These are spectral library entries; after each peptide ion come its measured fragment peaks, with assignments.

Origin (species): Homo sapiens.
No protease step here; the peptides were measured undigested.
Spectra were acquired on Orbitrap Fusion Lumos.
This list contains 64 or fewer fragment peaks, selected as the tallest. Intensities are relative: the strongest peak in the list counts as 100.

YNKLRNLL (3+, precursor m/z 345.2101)
116.070 9
119.049 10
120.081 5
129.102 14
132.102 14 y1
136.075 100 immonium Y
147.044 8
184.107 3
209.092 6
226.118 5
233.091 8
257.131 6
261.086 2 b2-NH3
278.113 3 b2
304.205 3
312.233 3
313.686 4
326.231 3
327.207 3
328.168 14
370.242 3 y6-NH3++
378.758 4 y6++
378.904 4
380.906 2
381.224 2
383.747 11
384.234 4 internal LRN
401.260 3
420.739 3
469.322 8
497.319 3 y4-H2O
512.329 9 internal NKLR
515.328 13 y4
554.402 3
580.388 5
592.319 3
597.417 16
609.342 5
625.413 8
626.367 8
628.412 33 y5
635.397 4
637.342 3
651.454 13
675.394 10 b5
677.406 6
694.437 16
711.459 40
722.428 12
727.388 4
739.456 12
744.411 5
756.508 3 y6
764.535 7
766.494 5
772.407 17 b6-NH3
789.433 34 b6
824.540 4
835.512 4
853.524 6 y7-NH3
857.496 22
870.550 3 y7
874.522 39 a7
902.516 3 b7
Estimated probability: 99%

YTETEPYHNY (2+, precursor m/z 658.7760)
110.071 3 immonium H
136.076 45 immonium Y
185.092 2
192.102 24
203.102 5 internal TE-CO
213.087 6 internal TE-H2O
230.081 6
231.097 8 internal TE
237.123 44 a2
247.107 22 b2-H2O
252.108 3 internal HN
265.118 27 b2
279.097 2 y2-NH3
296.123 5 y2
314.134 4 internal TET-H2O
332.144 2 internal TET
342.129 3
376.149 14 b3-H2O
394.160 5 b3
398.181 7 internal PYH
408.923 3
426.935 4
433.182 27 y3
443.172 4
477.197 8 b4-H2O
495.208 4 b4
502.909 3
512.224 6 internal PYHN
520.919 2
588.227 2
596.246 7 y4
606.235 8 b5-H2O
624.250 3 b5
628.271 4
641.261 3
648.278 2
675.287 4
676.271 7 y5-NH3
693.298 100 y5
739.303 3
742.312 4
757.314 6
804.330 18 y6-H2O
822.341 14 y6
853.346 3
854.333 2
871.355 7
905.376 2 y7-H2O
906.366 5 y7-NH3
923.388 45 y7
972.402 2
1016.410 3
1017.396 3
1021.424 2 b8
1034.418 31 y8-H2O
1052.430 69 y8
1117.454 6 b9-H2O
1135.470 13 b9
1136.457 3 y9-NH3
1153.477 36 y9
1163.459 5
1220.690 68
1298.529 8
1315.635 9
Estimated probability: 99%

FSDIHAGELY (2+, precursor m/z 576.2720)
110.071 4 immonium H
120.081 42 immonium F
129.102 8
136.076 53 immonium Y
165.055 24
166.086 5
182.081 60 y1
189.086 4
207.113 14 a2
215.139 4 internal EL-CO
217.082 4
231.097 5
235.107 8 b2
243.134 5 internal EL
249.159 5
265.117 11
293.112 5
295.165 13 y2
329.098 4
395.167 5 internal HAGE
408.139 4
420.186 7 b8-H2O++
508.250 8
524.245 4
572.282 4 a5
579.360 6
600.277 12 b5
621.337 4
623.277 6
632.338 5
671.313 13 b6
689.323 8 y6
692.445 7
708.331 5
710.307 11
728.334 7 b7
736.362 10
743.386 4
777.424 5
779.408 4
802.410 7 y7
807.398 21
822.492 5
823.395 13
829.383 15 a8
842.443 4
856.475 5
857.377 100 b8
860.451 8
892.525 5
908.459 5
917.434 24 y8
925.447 10
942.465 34 a9
952.439 5
970.460 65 b9
986.464 4 y9-H2O
1004.466 27 y9
1021.593 6
1037.559 5
1071.608 6
1132.612 19
1150.647 51
1151.428 8
Estimated probability: 99%

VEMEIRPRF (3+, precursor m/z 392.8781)
150.026 2
161.002 10
162.998 1
201.123 5 a2
219.010 3
221.005 100
229.117 2 b2
233.095 3
254.988 1
261.089 2
297.038 4
314.991 78
333.154 1
416.929 1
419.240 4 y3
529.345 2
539.779 2
541.355 4
558.314 3 y4-NH3
671.399 4 y5-NH3
688.422 14 y5
800.440 6 y6-NH3
801.437 15
912.469 10
930.479 30
948.505 32 y7
1016.633 5
1059.538 10 y8-H2O
1077.548 54 y8
Estimated probability: 99%